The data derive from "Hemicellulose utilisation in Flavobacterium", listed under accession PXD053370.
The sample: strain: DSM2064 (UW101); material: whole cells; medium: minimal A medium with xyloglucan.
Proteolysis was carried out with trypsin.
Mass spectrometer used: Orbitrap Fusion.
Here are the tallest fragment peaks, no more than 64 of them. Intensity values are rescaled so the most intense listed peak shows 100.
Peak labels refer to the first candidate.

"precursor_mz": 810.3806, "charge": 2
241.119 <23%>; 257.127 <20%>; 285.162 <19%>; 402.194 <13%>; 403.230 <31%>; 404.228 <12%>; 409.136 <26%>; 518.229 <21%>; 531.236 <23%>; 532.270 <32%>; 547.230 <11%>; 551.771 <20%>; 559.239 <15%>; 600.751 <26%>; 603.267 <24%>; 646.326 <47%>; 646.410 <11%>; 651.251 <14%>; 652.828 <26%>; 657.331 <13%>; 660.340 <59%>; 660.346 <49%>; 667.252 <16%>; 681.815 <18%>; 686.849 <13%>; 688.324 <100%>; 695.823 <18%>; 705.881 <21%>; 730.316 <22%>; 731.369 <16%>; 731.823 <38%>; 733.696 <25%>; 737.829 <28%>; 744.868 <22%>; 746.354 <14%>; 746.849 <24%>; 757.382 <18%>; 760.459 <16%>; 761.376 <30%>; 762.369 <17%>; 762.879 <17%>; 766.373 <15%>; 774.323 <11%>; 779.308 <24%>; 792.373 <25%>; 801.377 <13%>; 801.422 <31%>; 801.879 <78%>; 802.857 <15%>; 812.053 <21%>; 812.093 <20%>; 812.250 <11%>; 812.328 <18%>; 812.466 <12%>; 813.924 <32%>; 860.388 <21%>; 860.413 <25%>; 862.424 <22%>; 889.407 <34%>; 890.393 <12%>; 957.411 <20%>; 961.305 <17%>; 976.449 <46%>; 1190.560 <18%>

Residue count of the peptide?
It contains 15 residues.

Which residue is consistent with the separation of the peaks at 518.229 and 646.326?
The gap is 128.097, which matches lysine (K), residue mass 128.095.

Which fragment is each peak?
y4 at 403.230 | y5 at 532.270 | y6 at 660.340 | y7 at 731.369 | y8 at 860.413 | y10 2+ at 551.771 | y13 2+ at 688.324 | y14 2+ at 744.868 | b5 at 518.229 | b6 at 646.326 | b8 at 889.407 | p-H2O 2+ at 801.377 | p-NH3 2+ at 801.879

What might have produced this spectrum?
* MIADSKNEAQEAGQK [0.90]